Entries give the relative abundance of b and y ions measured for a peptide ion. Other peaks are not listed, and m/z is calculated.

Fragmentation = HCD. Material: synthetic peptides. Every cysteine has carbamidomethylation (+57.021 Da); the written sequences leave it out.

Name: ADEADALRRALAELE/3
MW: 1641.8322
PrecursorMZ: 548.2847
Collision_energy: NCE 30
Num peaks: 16
148.060 33 y1
187.071 16 b2
261.145 8 y2
316.114 3 b3
387.151 1 b4
499.754 1 b9(2+)
535.819 1 y9(2+)
571.338 8 y10(2+)
591.815 1 b11(2+)
627.333 5 b12(2+)
628.852 8 y11(2+)
664.370 29 y12(2+)
691.855 100 b13(2+)
728.891 64 y13(2+)
748.397 34 b14(2+)
786.405 40 y14(2+)

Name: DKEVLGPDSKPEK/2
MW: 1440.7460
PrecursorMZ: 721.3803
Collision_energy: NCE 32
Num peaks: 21
147.113 4 y1
244.129 24 b2
276.155 4 y2
373.172 31 b3
429.222 3 y8(2+)
472.240 36 b4
501.303 6 y4
583.806 3 b11(2+)
585.324 29 b5
588.335 24 y5
599.819 4 y11(2+)
642.346 10 b6
648.328 3 b12(2+)
663.867 14 y12(2+)
703.362 3 y6
800.415 34 y7
854.425 9 b8
857.436 100 y8
970.520 82 y9
1069.589 41 y10
1198.631 18 y11

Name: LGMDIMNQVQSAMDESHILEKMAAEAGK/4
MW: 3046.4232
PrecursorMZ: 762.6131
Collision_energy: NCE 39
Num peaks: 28
147.113 47 y1
171.113 41 b2
204.134 72 y2
275.171 99 y3
302.153 15 b3
339.168 9 y7(2+)
404.214 41 y4
417.180 100 b4
475.251 49 y5
530.264 45 b5
546.288 43 y6
649.350 15 y12(2+)
661.305 25 b6
677.329 40 y7
692.866 11 y13(2+)
757.388 15 y14(2+)
775.348 8 b7
805.424 31 y8
814.901 16 y15(2+)
880.421 19 y16(2+)
903.406 16 b8
915.940 7 y17(2+)
934.466 27 y9
959.456 22 y18(2+)
1047.550 48 y10
1160.634 21 y11
1297.693 12 y12
1384.725 9 y13

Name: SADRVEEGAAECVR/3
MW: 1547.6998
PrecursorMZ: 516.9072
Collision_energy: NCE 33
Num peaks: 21
159.076 22 b2
175.119 39 y1
274.187 10 y2
317.652 12 y5(2+)
422.693 9 b8(2+)
430.204 10 b4
434.218 62 y3
529.273 11 b5
563.261 90 y4
634.298 100 y5
638.309 16 y11(2+)
658.315 27 b6
695.823 49 y12(2+)
705.335 21 y6
731.341 16 y13(2+)
762.356 33 y7
787.358 21 b7
844.380 56 b8
891.399 12 y8
915.417 30 b9
986.454 6 b10

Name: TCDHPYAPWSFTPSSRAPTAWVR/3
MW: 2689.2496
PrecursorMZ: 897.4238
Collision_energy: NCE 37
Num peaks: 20
175.119 58 y1
262.086 9 b2
274.187 4 y2
377.113 27 b3
514.171 47 b4
611.224 6 b5
614.333 11 y11(2+)
664.857 4 y12(2+)
729.404 15 y6
738.391 4 y13(2+)
774.288 12 b6
781.907 9 y14(2+)
800.441 14 y7
845.325 15 b7
874.947 7 y15(2+)
923.473 63 y16(2+)
958.992 22 y17(2+)
1040.524 21 y18(2+)
1089.050 100 y19(2+)
1227.659 5 y11

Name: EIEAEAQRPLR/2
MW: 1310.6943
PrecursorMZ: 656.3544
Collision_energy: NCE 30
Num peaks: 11
175.119 72 y1
243.134 25 b2
370.730 59 y6(2+)
372.177 12 b3
385.256 51 y3
470.770 100 y8(2+)
535.291 21 y9(2+)
591.833 75 y10(2+)
740.453 9 y6
927.453 27 b8
1137.590 33 b10

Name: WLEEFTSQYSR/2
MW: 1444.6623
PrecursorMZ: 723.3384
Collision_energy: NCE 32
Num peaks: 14
175.119 7 y1
262.151 8 y2
300.171 29 b2
425.214 10 y3
429.213 9 b3
553.273 8 y4
558.256 3 b4
640.305 28 y5
705.324 2 b5
741.353 44 y6
888.421 46 y7
1017.464 44 y8
1146.506 100 y9
1259.590 25 y10

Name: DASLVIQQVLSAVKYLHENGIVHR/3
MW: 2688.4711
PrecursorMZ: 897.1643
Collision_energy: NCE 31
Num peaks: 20
175.119 26 y1
187.071 18 b2
274.103 49 b3
387.187 78 b4
486.256 66 b5
599.340 15 b6
683.373 8 y11(2+)
768.426 21 y13(2+)
811.942 25 y14(2+)
824.437 10 y7
855.457 13 b8
868.484 52 y15(2+)
918.018 35 y16(2+)
961.496 23 y8
982.047 56 y17(2+)
1046.077 66 y18(2+)
1074.580 14 y9
1102.619 100 y19(2+)
1152.153 38 y20(2+)
1237.644 19 y10

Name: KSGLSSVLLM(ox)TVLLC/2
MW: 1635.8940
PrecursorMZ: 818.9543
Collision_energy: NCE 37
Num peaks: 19
179.048 100 y1
216.134 1 b2
292.133 36 y2
386.240 6 b4
386.732 1 b8(2+)
405.217 2 y3
443.274 5 b9(2+)
473.272 5 b5
516.792 7 b10(2+)
560.304 6 b6
567.315 6 b11(2+)
659.372 18 b7
673.392 1 b13(2+)
772.456 38 b8
885.540 44 b9
1032.576 10 b10
1133.623 10 b11
1232.692 6 b12
1345.776 2 b13

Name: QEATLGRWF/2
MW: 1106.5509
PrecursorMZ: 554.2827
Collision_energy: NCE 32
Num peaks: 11
166.086 68 y1
258.108 13 b2
329.146 9 b3
352.166 7 y2
471.743 11 b8(2+)
508.267 5 y3
565.288 100 y4
678.372 63 y5
779.420 50 y6
850.457 90 y7
979.500 9 y8

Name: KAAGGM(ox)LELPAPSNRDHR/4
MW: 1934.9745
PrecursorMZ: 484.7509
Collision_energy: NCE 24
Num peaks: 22
110.071 1 imm H
175.119 5 y1
266.631 4 b6(2+)
312.178 17 y2
323.173 4 b7(2+)
350.513 19 y9(3+)
385.219 16 b5
387.694 15 b8(2+)
388.207 9 y10(3+)
441.220 8 y7(2+)
444.236 4 b9(2+)
476.739 6 y8(2+)
525.265 100 y9(2+)
532.255 10 b6
581.807 20 y10(2+)
603.300 2 y17(3+)
645.339 9 b7
646.329 10 y11(2+)
702.871 2 y12(2+)
774.381 21 b8
776.388 2 y13(2+)
887.466 4 b9